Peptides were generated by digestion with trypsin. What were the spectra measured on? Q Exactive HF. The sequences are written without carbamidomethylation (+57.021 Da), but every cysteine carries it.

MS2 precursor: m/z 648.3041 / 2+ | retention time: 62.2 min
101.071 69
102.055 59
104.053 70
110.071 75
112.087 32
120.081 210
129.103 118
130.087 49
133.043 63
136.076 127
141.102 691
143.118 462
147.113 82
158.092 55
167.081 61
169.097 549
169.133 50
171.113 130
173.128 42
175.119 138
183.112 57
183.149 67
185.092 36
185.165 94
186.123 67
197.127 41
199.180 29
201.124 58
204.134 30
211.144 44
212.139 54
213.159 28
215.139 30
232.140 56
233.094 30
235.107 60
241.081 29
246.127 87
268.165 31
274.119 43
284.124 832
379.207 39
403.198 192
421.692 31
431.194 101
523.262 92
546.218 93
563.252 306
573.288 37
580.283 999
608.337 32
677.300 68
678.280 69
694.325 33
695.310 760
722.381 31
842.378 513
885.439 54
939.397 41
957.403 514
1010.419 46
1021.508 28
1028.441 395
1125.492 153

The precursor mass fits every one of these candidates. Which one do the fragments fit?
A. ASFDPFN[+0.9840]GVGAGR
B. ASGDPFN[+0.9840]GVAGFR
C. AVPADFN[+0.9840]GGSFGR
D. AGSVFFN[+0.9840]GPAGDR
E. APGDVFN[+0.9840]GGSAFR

C, AVPADFN[+0.9840]GGSFGR. Matched b and y ions stand at 2 for A, 2 for B, 14 for C, 1 for D and 2 for E.

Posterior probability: 99%
Ions assigned: 580.283 y6; 284.124 internal PAD; 695.310 y7; 141.102 internal PA-CO; 169.097 internal PA; 957.403 y9; 842.378 y8; 143.118 a2; 1028.441 y10; 563.252 y11(2+); 120.081 immonium F; 1125.492 y11; 175.119 y1; 171.113 b2; 431.194 internal PADF; 546.218 internal PADFN[+0.9840]; 523.262 y5; 678.280 y7-NH3; 677.300 y7-H2O; 235.107 internal SF; 232.140 y2; 158.092 y1-NH3; 169.133 internal VP-CO; 939.397 y9-H2O; 197.127 internal VP; 379.207 y3; 112.087 immonium R-NH3; 421.692 y8(2+); 268.165 b3